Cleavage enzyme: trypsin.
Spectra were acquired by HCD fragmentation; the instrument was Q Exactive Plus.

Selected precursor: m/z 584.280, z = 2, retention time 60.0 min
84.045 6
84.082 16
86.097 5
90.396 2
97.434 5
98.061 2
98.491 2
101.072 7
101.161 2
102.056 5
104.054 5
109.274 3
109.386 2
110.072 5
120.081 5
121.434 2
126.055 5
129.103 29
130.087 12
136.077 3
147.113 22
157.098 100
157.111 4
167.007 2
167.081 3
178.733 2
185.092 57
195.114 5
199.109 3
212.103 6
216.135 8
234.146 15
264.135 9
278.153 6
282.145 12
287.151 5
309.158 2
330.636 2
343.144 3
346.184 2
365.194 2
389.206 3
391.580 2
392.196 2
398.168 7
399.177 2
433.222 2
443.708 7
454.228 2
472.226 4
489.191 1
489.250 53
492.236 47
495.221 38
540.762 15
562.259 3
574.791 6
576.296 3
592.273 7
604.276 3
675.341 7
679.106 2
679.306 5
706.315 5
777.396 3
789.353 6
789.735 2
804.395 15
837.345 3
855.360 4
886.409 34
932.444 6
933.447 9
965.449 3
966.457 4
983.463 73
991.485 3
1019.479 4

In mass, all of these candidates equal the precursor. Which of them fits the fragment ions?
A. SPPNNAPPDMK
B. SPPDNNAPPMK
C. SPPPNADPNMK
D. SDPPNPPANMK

C = SPPPNADPNMK. The matched b and y ions number 9 for A, 9 for B, 14 for C and 4 for D.

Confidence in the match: 0.99
Peaks accounted for:
y1: 147.113
y2: 278.153
y3: 392.196
y4: 489.250
y5: 604.276
y7: 789.353
y8: 886.409
y8²⁺: 443.708
y9: 983.463
y9²⁺: 492.236
y10²⁺: 540.762
b2: 185.092
b3: 282.145
b7: 679.306
y1-H2O: 129.103
y1-NH3: 130.087
y4-NH3: 472.226
y9-H2O: 965.449
b2-H2O: 167.081
b3-H2O: 264.135
a2: 157.098
internal PP: 195.114
internal PN: 212.103
internal PPN: 309.158
internal PNM: 343.144
internal PNAD: 398.168
internal PPNAD: 495.221
internal PPPNAD: 592.273
imm(K-NH3): 84.082
imm(M): 104.054